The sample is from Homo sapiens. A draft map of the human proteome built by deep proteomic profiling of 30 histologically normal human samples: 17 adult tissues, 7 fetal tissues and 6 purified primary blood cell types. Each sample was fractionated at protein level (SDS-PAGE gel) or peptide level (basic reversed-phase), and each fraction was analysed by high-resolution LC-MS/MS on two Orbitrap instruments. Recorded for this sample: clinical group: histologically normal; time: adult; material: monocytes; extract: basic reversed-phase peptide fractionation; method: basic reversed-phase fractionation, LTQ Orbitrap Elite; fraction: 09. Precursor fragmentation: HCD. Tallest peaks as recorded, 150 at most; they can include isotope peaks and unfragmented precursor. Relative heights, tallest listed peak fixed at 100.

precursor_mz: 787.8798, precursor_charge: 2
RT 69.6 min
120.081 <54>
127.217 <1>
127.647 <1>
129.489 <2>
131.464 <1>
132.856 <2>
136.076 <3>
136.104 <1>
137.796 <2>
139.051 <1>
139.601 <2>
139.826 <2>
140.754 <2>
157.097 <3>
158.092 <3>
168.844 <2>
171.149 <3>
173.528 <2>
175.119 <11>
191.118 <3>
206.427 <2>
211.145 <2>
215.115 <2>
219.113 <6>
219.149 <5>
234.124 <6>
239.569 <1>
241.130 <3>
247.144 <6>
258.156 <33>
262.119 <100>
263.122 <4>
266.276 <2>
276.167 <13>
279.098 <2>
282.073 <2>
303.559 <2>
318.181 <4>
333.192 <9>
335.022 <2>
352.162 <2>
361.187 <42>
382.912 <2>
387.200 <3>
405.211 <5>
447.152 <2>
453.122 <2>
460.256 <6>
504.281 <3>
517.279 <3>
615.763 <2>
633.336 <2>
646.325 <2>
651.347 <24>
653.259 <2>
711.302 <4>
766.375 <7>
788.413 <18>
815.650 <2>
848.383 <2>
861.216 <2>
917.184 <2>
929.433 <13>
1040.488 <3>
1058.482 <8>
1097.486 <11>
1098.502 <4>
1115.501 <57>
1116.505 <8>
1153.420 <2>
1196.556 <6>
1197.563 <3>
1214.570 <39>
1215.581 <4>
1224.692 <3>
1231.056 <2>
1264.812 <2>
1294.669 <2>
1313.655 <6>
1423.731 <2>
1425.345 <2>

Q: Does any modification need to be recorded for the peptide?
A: Yes. Mods: carbamylation on the N-terminus.

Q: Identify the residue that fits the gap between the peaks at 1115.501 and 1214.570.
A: Delta = 99.069; match: valine (V) (residue mass 99.068).

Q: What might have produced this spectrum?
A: (+43.01)-AFVVGEYDFVETR
Confidence: very strong, 99%

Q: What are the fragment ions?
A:
  120.081 imm. F
  136.076 imm. Y
  157.097 internal VG
  158.092 y1-NH3+
  175.119 y1+
  219.149 internal FV-CO
  234.124 a2+
  247.144 internal FV
  258.156 y2-H2O+
  262.119 b2+
  263.122 b2+ M+1
  276.167 y2+
  279.098 internal YD
  333.192 a3+
  361.187 b3+
  387.200 y3-H2O+
  405.211 y3+
  460.256 b4+
  504.281 y4+
  517.279 b5+
  633.336 y5-H2O+
  646.325 b6+
  651.347 y5+
  766.375 y6+
  929.433 y7+
  1058.482 y8+
  1097.486 y9-H2O+
  1115.501 y9+
  1116.505 y9+ M+1
  1196.556 y10-H2O+
  1197.563 y10-H2O+ M+1
  1214.570 y10+
  1215.581 y10+ M+1

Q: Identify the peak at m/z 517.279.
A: The peak at m/z 517.279 belongs to b5+, i.e. the first 5 residues (AFVVG), charge 1+.

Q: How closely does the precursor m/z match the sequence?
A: With a calculated m/z of 787.8779, the error comes to +2.4 ppm.

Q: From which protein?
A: Puromycin-sensitive aminopeptidase-like protein (NPEPPSL1, A6NEC2), residues 247 to 259; the same sequence is also encoded elsewhere (other genes: 1).